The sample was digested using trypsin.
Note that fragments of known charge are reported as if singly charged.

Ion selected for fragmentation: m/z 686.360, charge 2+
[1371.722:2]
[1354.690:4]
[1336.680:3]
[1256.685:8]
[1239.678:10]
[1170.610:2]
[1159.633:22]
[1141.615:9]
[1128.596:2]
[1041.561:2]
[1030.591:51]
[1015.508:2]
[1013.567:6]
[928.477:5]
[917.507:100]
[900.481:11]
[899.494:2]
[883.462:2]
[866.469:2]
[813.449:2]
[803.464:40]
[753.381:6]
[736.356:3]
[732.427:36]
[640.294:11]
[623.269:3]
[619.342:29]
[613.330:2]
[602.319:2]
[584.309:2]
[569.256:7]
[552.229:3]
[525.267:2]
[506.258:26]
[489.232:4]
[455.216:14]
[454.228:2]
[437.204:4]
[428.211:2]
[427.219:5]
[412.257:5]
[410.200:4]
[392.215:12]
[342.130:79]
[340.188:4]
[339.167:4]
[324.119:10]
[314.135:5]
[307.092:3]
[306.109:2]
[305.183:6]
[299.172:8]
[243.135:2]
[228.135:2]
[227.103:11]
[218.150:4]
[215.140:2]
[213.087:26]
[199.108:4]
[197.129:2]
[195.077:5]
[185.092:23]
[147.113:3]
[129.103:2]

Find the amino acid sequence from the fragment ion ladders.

A neutral mass of 1370.705 Da follows from the precursor at m/z 686.360 with charge 2+.

y ions: C-terminus first, starting mass water plus a proton (19.018):
y1 147.113: +128.095 = K
y2 218.150: +71.037 = A
y3 305.183: +87.033 = S
y4 392.215: +87.032 = S
y5 506.258: +114.043 = N
y6 619.342: +113.084 = L/I
y7 732.427: +113.085 = L/I
y8 803.464: +71.037 = A
y9 917.507: +114.043 = N
y10 1030.591: +113.084 = L/I
y11 1159.633: +129.042 = E
y12 1256.685: +97.052 = P
Last y ion to MH+: 115.03 = D

Series: b; read from: N-terminus; start: a proton (1.007):
b2 213.087: +212.080 = a gap, perhaps D + P
b3 342.130: +129.043 = E
b4 455.216: +113.086 = L/I
b5 569.256: +114.040 = N
b6 640.294: +71.038 = A
b7 753.381: +113.087 = L/I
b8 866.469: +113.088 = L/I

The matching sequence is DPELNALLNSSAK, which has a calculated mass of 1370.704 Da. Caveat: nothing in these steps tells L from I.

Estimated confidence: secure, 99%
Identified fragments:
129.103: y(1)-H2O
147.113: y(1)
185.092: a(2)
195.077: b(2)-H2O
199.108: PE-CO internal
213.087: b(2)
215.140: EL-CO internal
218.150: y(2)
227.103: PE internal
228.135: LN internal
243.135: EL internal
299.172: LNA internal
305.183: y(3)
314.135: a(3)
324.119: b(3)-H2O
340.188: PEL internal
342.130: b(3)
392.215: y(4)
412.257: LNAL internal
427.219: a(4)
437.204: b(4)-H2O
454.228: PELN internal
455.216: b(4)
489.232: y(5)-NH3
506.258: y(5)
525.267: PELNA internal
552.229: b(5)-NH3
569.256: b(5)
602.319: y(6)-NH3
619.342: y(6)
623.269: b(6)-NH3
640.294: b(6)
732.427: y(7)
736.356: b(7)-NH3
753.381: b(7)
803.464: y(8)
866.469: b(8)
899.494: y(9)-H2O
900.481: y(9)-NH3
917.507: y(9)
1013.567: y(10)-NH3
1030.591: y(10)
1141.615: y(11)-H2O
1159.633: y(11)
1256.685: y(12)
1371.722: prec